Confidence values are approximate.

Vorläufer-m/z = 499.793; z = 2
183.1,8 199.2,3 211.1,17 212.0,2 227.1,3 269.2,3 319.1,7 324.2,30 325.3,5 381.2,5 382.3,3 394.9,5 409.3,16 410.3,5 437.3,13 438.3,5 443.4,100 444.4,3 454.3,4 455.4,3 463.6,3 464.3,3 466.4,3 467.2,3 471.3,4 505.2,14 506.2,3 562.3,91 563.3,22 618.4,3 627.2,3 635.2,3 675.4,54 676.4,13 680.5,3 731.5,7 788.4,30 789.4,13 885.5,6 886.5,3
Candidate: LPLIGWGSR (near certain)
Modified residues: none | Calculated mass: 997.5709 Da | Bonds covered: 6 of 8 | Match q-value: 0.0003 | Protein match: Vacuolar protein sorting-associated protein 13 VPS13 adaptor binding domain-containing protein (TCDM_08061, V5AT23) | Taxon: Trypanosoma cruzi | Measured neutral mass: 997.571 Da | Order taken from the database: G7-R9
Interpreted peaks:
183.1,8(a2) 199.2,3(none) 211.1,17(b2) 212.0,2(none) 227.1,3(none) 269.2,3(none) 319.1,7(y3) 324.2,30(b3) 325.3,5(none) 381.2,5(none) 382.3,3(none) 394.9,5(y7++) 409.3,16(a4) 410.3,5(none) 437.3,13(b4) 438.3,5(b4 13C) 443.4,100(y8++) 444.4,3(none) 454.3,4(none) 455.4,3(none) 463.6,3(none) 464.3,3(none) 466.4,3(a5) 467.2,3(none) 471.3,4(none) 505.2,14(y4) 506.2,3(y4 13C) 562.3,91(y5) 563.3,22(y5 13C) 618.4,3(none) 627.2,3(none) 635.2,3(none) 675.4,54(y6) 676.4,13(y6 13C) 680.5,3(b6) 731.5,7(none) 788.4,30(y7) 789.4,13(y7 13C) 885.5,6(y8) 886.5,3(y8 13C)

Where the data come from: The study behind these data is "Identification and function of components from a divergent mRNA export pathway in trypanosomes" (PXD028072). The sample analysed here came from Trypanosoma cruzi Dm28c. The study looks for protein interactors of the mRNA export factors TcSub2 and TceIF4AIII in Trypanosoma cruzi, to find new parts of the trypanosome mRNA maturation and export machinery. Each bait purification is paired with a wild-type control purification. Sample details: strain: Dm28c; treatment: pull-down bait TcSub2. Protein digestion was performed with trypsin. Tandem mass spectra were obtained on LTQ Orbitrap XL ETD. Low-resolution MS/MS; allow 0.5 m/z on fragment masses.